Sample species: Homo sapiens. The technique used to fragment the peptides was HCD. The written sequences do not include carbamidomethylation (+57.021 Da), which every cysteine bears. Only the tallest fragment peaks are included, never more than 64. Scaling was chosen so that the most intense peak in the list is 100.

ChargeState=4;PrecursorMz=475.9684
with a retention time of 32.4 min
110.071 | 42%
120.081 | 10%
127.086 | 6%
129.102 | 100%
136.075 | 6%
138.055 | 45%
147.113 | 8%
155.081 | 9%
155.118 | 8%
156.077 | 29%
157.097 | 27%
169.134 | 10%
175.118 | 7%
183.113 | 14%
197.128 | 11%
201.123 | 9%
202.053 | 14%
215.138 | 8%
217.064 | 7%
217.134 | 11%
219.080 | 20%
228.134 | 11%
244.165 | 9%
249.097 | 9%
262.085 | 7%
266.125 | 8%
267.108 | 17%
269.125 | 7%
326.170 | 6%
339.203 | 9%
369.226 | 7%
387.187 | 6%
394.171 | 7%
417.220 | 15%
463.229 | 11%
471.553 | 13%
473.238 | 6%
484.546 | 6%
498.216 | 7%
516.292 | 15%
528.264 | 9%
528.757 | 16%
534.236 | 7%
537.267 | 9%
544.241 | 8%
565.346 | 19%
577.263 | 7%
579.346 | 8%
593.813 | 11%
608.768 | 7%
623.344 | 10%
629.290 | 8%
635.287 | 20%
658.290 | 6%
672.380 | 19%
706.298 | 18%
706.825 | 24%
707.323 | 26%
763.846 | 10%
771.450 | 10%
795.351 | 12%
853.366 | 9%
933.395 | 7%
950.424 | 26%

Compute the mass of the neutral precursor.
The m/z less the proton mass (1.00728), all multiplied by 4, is 1899.844 Da.

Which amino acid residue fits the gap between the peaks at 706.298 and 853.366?
They sit 147.068 apart, and that matches phenylalanine (F) (residue mass 147.068).

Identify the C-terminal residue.
H (histidine).

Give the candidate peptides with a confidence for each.
GVAM[Oxidation]NPVEHPFGGGNHQH
Conf.: confident

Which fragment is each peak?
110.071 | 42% [imm. H]
120.081 | 10% [imm. F]
127.086 | 6% [unknown]
129.102 | 100% [a2]
136.075 | 6% [unknown]
138.055 | 45% [unknown]
147.113 | 8% [unknown]
155.081 | 9% [unknown]
155.118 | 8% [unknown]
156.077 | 29% [y1]
157.097 | 27% [b2]
169.134 | 10% [internal PV-CO]
175.118 | 7% [unknown]
183.113 | 14% [unknown]
197.128 | 11% [internal PV]
201.123 | 9% [unknown]
202.053 | 14% [unknown]
215.138 | 8% [unknown]
217.064 | 7% [unknown]
217.134 | 11% [unknown]
219.080 | 20% [internal AM[Oxidation]]
228.134 | 11% [b3]
244.165 | 9% [unknown]
249.097 | 9% [unknown]
262.085 | 7% [internal M[Oxidation]N]
266.125 | 8% [y2-H2O]
267.108 | 17% [y2-NH3]
269.125 | 7% [unknown]
326.170 | 6% [internal PVE]
339.203 | 9% [unknown]
369.226 | 7% [unknown]
387.187 | 6% [unknown]
394.171 | 7% [unknown]
417.220 | 15% [unknown]
463.229 | 11% [internal PVEH]
471.553 | 13% [y13^3]
473.238 | 6% [unknown]
484.546 | 6% [unknown]
498.216 | 7% [unknown]
516.292 | 15% [unknown]
528.264 | 9% [unknown]
528.757 | 16% [unknown]
534.236 | 7% [unknown]
537.267 | 9% [unknown]
544.241 | 8% [y10^2]
565.346 | 19% [unknown]
577.263 | 7% [unknown]
579.346 | 8% [unknown]
593.813 | 11% [unknown]
608.768 | 7% [y11^2]
623.344 | 10% [unknown]
629.290 | 8% [unknown]
635.287 | 20% [unknown]
658.290 | 6% [y12^2]
672.380 | 19% [unknown]
706.298 | 18% [y7]
706.825 | 24% [y13^2]
707.323 | 26% [y13^2 isotope]
763.846 | 10% [y14^2]
771.450 | 10% [unknown]
795.351 | 12% [unknown]
853.366 | 9% [y8]
933.395 | 7% [y9-NH3]
950.424 | 26% [y9]

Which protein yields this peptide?
Large ribosomal subunit protein uL2 (RPL8, P62917), residues 201 to 218.

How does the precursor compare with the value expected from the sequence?
Referenced to the computed m/z of 475.9681, the error is +0.5 ppm.